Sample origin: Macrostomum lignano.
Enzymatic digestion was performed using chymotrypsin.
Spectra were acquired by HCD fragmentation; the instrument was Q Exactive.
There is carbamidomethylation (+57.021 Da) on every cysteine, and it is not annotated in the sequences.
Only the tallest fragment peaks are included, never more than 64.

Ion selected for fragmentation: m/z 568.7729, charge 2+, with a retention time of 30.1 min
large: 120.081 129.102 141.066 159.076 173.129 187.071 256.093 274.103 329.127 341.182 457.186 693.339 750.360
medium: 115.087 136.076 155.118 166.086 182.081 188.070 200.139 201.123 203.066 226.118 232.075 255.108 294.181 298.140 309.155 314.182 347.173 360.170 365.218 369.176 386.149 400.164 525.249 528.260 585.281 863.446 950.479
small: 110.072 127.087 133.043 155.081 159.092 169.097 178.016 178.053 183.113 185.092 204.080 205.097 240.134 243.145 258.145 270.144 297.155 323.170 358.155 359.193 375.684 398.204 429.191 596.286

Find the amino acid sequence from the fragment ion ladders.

The precursor m/z of 568.7729 at charge 2+ translates to a neutral mass of 1135.531 Da.

The y series goes from the C-terminus, and its starting value is water plus a proton (19.018):
y1 166.086: +147.068 = F
y2 294.181: +128.095 = K
y3 365.218: +71.037 = A
y4 525.249: +160.031 = C(+57.02)
y5 596.286: +71.037 = A
y6 693.339: +97.053 = P
y7 750.360: +57.021 = G
y8 863.446: +113.086 = L/I
y9 950.479: +87.033 = S
From the final y ion to the whole peptide (MH+): 186.06 = a gap that fits W, or A + D, or E + G (order open)

b series, read from the N-terminus, beginning at a proton (1.007):
b? 187.071: +186.064 = a gap that fits W, or A + D, or E + G (order open)
b? 274.103: +87.032 = S

Combined: <186.064>SLGPACAKF. These steps give only the mass of each gap. L = Leu or Ile.

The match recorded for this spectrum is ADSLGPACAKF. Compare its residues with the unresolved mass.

- AD: calculated 186.064, observed 186.064
Its calculated mass is 1135.533 Da, and the precursor gives 1135.531.

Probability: 0.99
Assignments: Imm-F at 120.081, internal GP-CO at 127.087, Imm-C(cam) at 133.043, internal GP at 155.081, a2 at 159.076, y1 at 166.086, internal PA at 169.097, internal SL-CO at 173.129, internal SL-H2O at 183.113, b2 at 187.071, internal AK at 200.139, internal SL at 201.123, internal DS at 203.066, internal AC-CO at 204.080, internal GPA at 226.118, internal AC at 232.075, internal SLG-H2O at 240.134, b3-H2O at 256.093, internal SLG at 258.145, b3 at 274.103, y2 at 294.181, internal PAC at 329.127, y6^2 at 347.173, internal CAK at 360.170, y3 at 365.218, b4-H2O at 369.176, y7^2 at 375.684, internal GPAC at 386.149, internal PACA at 400.164, y4 at 525.249, internal PACAK at 528.260, y5 at 596.286, y6 at 693.339, y7 at 750.360, y8 at 863.446, y9 at 950.479